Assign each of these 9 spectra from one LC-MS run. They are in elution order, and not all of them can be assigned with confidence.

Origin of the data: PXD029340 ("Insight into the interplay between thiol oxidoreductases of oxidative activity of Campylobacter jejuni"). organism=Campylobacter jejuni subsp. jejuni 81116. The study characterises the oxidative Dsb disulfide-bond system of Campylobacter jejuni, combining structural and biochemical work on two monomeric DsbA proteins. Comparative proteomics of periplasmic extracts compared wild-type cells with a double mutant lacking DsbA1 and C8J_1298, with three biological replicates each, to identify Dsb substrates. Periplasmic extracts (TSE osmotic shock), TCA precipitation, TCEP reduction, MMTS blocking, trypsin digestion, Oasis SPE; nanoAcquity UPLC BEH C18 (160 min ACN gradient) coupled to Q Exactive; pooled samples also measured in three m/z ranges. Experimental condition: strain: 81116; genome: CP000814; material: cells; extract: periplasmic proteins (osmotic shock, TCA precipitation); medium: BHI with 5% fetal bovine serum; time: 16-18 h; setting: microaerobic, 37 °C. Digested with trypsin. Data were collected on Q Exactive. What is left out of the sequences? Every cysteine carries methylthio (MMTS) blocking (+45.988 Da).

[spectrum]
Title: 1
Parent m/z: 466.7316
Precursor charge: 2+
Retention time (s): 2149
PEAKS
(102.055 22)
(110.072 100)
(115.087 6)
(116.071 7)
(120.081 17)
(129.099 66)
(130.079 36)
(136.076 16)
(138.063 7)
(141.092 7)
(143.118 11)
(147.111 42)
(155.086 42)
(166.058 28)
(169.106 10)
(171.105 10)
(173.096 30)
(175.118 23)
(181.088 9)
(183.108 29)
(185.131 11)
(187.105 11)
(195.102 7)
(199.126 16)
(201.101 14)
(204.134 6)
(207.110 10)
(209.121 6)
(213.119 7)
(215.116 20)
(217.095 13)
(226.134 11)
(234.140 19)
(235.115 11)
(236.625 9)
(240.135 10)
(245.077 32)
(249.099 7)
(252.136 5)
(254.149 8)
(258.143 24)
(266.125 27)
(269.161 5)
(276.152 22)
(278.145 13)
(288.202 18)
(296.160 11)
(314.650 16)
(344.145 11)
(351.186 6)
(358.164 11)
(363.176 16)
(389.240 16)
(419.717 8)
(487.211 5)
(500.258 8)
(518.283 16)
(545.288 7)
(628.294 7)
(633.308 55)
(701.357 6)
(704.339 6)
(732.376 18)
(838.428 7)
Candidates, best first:
#1 EAVDELEK: fairly confident, 95%
Precursor error: -1.3 ppm
Explained intensity: 20%
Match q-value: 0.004
Fragment annotation:
102.06  a1
147.11  y1
258.14  y2-H2O
276.15  y2
389.24  y3
518.28  y4
633.31  y5
732.38  y6

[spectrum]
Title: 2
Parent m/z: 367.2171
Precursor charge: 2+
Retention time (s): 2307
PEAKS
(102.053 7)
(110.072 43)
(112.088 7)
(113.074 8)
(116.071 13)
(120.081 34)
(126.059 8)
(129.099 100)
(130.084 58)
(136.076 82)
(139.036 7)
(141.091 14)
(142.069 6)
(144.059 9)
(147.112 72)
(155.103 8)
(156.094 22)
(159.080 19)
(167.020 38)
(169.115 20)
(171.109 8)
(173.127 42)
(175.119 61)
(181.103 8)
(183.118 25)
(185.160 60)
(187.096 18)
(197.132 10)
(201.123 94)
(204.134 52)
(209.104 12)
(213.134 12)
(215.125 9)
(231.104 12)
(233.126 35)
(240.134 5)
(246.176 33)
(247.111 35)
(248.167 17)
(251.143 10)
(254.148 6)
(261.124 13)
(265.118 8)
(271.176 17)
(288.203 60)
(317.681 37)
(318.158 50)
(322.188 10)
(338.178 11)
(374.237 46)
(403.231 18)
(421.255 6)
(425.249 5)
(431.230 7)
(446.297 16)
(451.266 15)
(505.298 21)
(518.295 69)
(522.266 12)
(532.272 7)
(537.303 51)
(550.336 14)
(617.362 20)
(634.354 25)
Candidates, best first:
#1 VPYGIGK: leaning, 75%
#2 none of these: doubtful, 25%
Fragment annotation:
130.08  y1-NH3
136.08  immonium Y
147.11  y1
197.13  b2
204.13  y2
317.68  y6++
374.24  y4
431.23  internal-PYGI
537.30  y5
634.35  y6

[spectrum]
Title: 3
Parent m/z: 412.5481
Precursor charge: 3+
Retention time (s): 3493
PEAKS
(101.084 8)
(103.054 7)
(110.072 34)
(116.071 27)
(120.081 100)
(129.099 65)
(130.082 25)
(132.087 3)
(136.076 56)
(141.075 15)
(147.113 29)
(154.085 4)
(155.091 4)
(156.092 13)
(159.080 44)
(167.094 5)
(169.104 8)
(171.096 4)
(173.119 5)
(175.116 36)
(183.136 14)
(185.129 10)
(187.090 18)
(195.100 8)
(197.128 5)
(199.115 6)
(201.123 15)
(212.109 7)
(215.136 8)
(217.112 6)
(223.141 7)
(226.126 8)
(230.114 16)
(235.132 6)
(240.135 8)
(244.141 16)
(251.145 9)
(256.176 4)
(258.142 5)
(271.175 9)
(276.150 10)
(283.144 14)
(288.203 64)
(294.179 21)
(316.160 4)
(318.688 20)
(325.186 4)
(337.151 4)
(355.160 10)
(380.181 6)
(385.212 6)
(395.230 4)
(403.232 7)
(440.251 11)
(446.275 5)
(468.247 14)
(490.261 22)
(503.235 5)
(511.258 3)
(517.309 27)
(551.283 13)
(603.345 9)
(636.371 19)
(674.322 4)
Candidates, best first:
#1 EKDLM(+15.99)ISDLR: fairly confident, 95%
Precursor error: -0.2 ppm
Explained intensity: 21%
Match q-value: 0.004
Fragment annotation:
175.12  y1
187.09  b3++
240.14  b2-H2O
258.14  b2
271.18  y2-NH3
288.20  y2
355.16  b3-H2O
385.21  y3-H2O
403.23  y3
468.25  b4-H2O
490.26  y4
603.35  y5

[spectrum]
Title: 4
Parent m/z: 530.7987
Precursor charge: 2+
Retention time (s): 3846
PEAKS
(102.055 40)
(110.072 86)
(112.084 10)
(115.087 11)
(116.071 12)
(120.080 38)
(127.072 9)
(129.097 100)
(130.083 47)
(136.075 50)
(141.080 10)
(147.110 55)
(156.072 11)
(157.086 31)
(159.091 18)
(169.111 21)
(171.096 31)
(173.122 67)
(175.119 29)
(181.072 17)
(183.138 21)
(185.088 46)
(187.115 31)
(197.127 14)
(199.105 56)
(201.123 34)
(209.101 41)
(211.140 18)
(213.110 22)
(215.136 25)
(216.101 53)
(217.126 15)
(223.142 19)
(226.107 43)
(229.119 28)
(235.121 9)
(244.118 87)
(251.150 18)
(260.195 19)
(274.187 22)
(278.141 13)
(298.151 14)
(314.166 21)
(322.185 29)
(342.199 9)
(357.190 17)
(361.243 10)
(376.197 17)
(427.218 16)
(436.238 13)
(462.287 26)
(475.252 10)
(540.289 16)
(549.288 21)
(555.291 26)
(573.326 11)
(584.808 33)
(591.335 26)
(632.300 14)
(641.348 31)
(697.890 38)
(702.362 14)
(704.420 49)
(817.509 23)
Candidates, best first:
#1 NEILETTIK: fairly confident, 90%
Precursor error: +1.6 ppm
Explained intensity: 17%
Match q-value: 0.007
Fragment annotation:
102.06  immonium E
147.11  y1
216.10  a2
260.20  y2
361.24  y3
462.29  y4
573.33  y5-H2O
591.34  y5
704.42  y6
817.51  y7

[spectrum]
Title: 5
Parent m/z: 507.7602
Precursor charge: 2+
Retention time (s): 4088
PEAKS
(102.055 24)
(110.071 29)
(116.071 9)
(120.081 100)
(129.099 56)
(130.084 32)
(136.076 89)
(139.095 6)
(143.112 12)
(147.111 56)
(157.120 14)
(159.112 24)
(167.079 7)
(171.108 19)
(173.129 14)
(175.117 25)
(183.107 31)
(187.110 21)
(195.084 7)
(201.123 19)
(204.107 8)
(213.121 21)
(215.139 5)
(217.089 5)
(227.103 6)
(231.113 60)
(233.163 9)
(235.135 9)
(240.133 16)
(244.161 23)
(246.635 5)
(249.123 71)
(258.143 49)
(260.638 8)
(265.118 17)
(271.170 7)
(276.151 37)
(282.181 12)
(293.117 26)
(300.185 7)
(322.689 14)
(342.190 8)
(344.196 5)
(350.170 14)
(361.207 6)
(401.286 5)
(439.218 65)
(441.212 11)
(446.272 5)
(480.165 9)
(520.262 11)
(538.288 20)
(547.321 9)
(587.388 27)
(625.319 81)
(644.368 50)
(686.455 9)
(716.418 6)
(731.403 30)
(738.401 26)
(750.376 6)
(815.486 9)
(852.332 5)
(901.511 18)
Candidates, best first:
#1 EFISVYEK: fairly confident, 95%
Precursor error: -1.1 ppm
Explained intensity: 49%
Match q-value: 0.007
Fragment annotation:
102.06  a1
120.08  immonium F
130.08  y1-NH3
136.08  immonium Y
147.11  y1
173.13  internal-IS-CO
201.12  internal-IS
249.12  a2
258.14  y2-H2O
260.64  y4-H2O++
276.15  y2
350.17  internal-SVY
439.22  y3
538.29  y4
625.32  y5
738.40  y6

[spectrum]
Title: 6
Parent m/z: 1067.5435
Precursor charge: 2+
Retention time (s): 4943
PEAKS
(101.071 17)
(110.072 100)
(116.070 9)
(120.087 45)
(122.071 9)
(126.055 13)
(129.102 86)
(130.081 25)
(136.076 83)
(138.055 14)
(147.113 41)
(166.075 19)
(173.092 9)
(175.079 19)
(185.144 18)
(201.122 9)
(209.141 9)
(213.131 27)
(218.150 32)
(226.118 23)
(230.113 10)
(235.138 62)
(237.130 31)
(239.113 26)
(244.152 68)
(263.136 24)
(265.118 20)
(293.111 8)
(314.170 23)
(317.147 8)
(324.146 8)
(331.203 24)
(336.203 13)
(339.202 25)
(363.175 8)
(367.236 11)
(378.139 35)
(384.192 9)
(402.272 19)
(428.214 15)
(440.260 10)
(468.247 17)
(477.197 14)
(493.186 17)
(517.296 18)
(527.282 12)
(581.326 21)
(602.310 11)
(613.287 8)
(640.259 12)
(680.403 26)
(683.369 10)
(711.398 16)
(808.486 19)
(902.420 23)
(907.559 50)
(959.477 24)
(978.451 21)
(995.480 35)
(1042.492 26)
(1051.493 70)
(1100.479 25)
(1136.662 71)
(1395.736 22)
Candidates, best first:
#1 YVDDFVKEHKNEIDALAK: fairly confident, 95%
Precursor error: -0.8 ppm
Explained intensity: 32%
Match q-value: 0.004
Fragment annotation:
110.07  immonium H
129.10  y1-H2O
136.08  immonium Y
147.11  y1
201.12  y2-NH3
218.15  y2
263.14  b2
402.27  y4
477.20  internal-VDDF
493.19  b4
517.30  y5
640.26  b5
902.42  b15++
978.45  b8-H2O
1395.74  y12

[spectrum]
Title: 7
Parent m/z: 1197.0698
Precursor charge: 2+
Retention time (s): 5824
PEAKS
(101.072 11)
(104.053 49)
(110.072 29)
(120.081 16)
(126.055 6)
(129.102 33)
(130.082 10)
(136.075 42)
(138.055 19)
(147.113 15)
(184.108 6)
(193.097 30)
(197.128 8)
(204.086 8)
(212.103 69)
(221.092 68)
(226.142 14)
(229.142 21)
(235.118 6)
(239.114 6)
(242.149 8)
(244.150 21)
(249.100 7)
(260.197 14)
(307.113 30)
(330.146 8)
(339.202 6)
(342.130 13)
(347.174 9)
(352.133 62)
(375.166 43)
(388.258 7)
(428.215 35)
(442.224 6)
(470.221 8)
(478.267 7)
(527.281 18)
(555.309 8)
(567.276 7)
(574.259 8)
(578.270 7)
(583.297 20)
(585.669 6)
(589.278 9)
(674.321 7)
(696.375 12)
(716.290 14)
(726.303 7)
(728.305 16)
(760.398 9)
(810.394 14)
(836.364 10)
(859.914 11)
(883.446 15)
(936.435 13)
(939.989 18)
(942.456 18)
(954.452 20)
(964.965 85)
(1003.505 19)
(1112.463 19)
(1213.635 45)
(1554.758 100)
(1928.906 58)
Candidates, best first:
#1 GYMLPNYPDEPKNDEELQIK: fairly confident, 90%
Precursor error: -0.3 ppm
Explained intensity: 60%
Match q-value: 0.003
Fragment annotation:
101.07  immonium Q
104.05  immonium M
129.10  y1-H2O
136.08  immonium Y
147.11  y1
184.11  internal-PN-CO
193.10  a2
212.10  internal-PN
221.09  b2
242.15  internal-LQ
260.20  y2
342.13  internal-PDE
352.13  b3
375.17  internal-PNY
388.26  y3
470.22  internal-DEPK
567.28  internal-PDEPK
716.29  internal-PNYPDE
936.44  b8
964.97  y16++
1213.64  y10
1554.76  y13
1928.91  y16

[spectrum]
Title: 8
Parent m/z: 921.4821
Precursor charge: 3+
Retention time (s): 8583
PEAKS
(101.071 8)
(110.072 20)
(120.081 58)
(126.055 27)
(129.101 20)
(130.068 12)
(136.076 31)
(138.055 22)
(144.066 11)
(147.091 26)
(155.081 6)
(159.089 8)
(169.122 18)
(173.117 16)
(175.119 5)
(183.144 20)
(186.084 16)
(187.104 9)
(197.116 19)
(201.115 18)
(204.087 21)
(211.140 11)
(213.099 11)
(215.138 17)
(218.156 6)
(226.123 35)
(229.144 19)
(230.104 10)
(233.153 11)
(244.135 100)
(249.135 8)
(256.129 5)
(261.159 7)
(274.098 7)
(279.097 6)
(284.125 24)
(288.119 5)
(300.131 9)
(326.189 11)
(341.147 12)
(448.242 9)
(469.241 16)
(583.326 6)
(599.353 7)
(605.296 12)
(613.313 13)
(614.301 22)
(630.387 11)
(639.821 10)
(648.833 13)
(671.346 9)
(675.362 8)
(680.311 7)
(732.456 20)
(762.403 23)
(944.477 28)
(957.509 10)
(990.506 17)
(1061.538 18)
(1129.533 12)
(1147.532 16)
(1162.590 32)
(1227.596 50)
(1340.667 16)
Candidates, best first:
#1 RLSLEGSNSPADIFITADISNLTEAK: fairly confident, 90%
Precursor error: +4.0 ppm
Explained intensity: 33%
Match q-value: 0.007
Fragment annotation:
120.08  immonium F
129.10  y1-H2O
256.13  internal-SPA
284.13  internal-PAD
288.12  internal-TAD
448.24  y4
599.35  b5
605.30  b12-H2O++
614.30  b12++
675.36  y6
762.40  y7
944.48  b9
990.51  y9
1061.54  y10
1162.59  y11
1227.60  b12
1340.67  b13

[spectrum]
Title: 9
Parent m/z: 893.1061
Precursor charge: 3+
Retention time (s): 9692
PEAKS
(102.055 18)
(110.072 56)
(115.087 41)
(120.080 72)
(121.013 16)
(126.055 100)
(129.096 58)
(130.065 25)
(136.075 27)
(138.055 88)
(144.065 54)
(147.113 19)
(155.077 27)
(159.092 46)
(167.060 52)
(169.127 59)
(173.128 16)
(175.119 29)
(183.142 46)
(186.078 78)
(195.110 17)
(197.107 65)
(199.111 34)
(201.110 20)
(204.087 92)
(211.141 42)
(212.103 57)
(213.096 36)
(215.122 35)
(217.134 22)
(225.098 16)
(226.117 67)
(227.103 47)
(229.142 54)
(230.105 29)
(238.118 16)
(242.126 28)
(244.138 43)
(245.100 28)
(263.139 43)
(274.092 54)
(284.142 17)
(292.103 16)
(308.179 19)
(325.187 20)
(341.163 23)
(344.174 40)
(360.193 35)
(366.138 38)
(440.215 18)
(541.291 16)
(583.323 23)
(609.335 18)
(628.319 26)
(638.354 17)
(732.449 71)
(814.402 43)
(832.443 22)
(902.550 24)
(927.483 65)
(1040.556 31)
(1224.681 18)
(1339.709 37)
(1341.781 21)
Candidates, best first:
#1 AAVDEWNNNPNIDALIIWSHWAK: fairly confident, 90%
Precursor error: -4.5 ppm
Explained intensity: 18%
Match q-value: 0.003
Fragment annotation:
102.06  immonium E
110.07  immonium H
115.09  a2
147.11  y1
159.09  immonium W
541.29  y4
628.32  y5
814.40  y6
832.44  y14++
927.48  y7
1040.56  y8
1224.68  y10
1339.71  y11